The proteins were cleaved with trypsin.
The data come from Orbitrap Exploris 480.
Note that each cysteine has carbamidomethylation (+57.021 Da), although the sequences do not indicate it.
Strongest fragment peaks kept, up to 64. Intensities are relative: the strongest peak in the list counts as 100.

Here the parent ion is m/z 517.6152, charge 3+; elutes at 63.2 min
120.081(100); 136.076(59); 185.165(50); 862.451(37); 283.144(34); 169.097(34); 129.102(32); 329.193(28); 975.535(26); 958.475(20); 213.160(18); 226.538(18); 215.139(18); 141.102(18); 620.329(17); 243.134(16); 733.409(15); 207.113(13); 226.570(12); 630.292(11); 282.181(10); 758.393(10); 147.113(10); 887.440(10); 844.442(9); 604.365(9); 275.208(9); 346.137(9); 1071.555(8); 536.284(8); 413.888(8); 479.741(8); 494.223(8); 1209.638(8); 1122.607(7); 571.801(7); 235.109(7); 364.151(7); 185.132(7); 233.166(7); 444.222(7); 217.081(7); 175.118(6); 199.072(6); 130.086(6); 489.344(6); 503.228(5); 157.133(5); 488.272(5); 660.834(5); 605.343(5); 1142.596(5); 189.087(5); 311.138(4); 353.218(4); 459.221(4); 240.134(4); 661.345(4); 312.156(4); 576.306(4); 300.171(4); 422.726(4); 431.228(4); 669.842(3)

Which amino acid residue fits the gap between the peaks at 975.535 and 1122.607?
Observed difference: 147.072. Matching residue: phenylalanine (F). Residue mass: 147.068.

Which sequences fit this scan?
VLESFLEEDTLKK (99%)

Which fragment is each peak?
120.081 F immonium
129.102 y1-18
130.086 y1-17
147.113 y1
185.165 a2
213.160 b2
275.208 y2
346.137 ESF-18 internal
364.151 ESF internal
422.726 y7-18^2+
488.272 y8^2+
489.344 y4
576.306 b5
604.365 y5
660.834 y11-18^2+
669.842 y11^2+
733.409 y6
844.442 y7-18
862.451 y7
975.535 y8
1122.607 y9
1209.638 y10
Likely also present: FYPALAEKWDGPR/3 at m/z 517.26, with y1 175.118, b2 311.138, y3 329.193, y4 444.222, y6 758.393, y7 887.440, y8 958.475, y9 1071.555, y10 1142.596